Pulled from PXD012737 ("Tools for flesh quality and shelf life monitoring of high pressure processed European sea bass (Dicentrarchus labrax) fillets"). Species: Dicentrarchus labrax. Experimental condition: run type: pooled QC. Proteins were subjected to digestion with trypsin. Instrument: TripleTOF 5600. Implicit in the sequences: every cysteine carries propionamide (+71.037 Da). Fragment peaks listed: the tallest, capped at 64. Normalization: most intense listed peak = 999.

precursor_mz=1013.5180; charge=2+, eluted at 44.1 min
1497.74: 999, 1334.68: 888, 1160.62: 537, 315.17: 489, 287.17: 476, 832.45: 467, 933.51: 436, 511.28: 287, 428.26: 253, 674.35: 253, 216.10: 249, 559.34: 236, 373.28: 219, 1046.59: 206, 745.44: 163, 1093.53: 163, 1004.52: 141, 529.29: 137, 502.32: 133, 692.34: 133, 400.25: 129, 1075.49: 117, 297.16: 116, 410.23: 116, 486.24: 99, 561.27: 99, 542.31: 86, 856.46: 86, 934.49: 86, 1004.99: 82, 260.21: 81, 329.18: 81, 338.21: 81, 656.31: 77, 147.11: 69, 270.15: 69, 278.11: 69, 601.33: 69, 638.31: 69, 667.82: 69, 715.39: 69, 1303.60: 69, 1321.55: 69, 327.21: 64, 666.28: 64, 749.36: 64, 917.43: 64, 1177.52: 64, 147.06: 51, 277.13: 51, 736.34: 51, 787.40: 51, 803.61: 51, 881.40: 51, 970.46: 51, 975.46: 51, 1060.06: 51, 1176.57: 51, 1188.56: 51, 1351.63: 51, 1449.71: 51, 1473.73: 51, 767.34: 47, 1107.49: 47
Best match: TGGVLTYCNLTSWGELLK (0.99)
Mods: only the fixed ones
Molecular formula: C91H144N22O28S
Theoretical neutral mass: 2025.0241 Da
Share of listed intensity explained: 72%
Cleavages seen: 14 of 17
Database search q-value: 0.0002
Protein match: Guanidinoacetate N-methyltransferase (gamt, A0A8C4I4X9)
Residues: 161-178
Organism: Dicentrarchus labrax
Precursor neutral mass: 2025.021 Da
Order not shown by the fragments: T1-G2, G3-V4
Matched peaks: 147.11: y(1); 287.17: a(4); 297.16: b(4)-H2O; 315.17: b(4); 373.28: y(3); 400.25: a(5); 428.26: b(5); 502.32: y(4); 511.28: b(6)-H2O; 529.29: b(6); 542.31: y(5)-NH3; 559.34: y(5); 674.35: b(7)-H2O; 745.44: y(6); 749.36: y(12) 2+; 832.45: y(7); 933.51: y(8); 934.49: y(16) 2+; 1004.52: p-H2O 2+; 1004.99: p-NH3 2+; 1046.59: y(9); 1093.53: b(10); 1160.62: y(10); 1176.57: b(11)-H2O; 1334.68: y(11); 1497.74: y(12)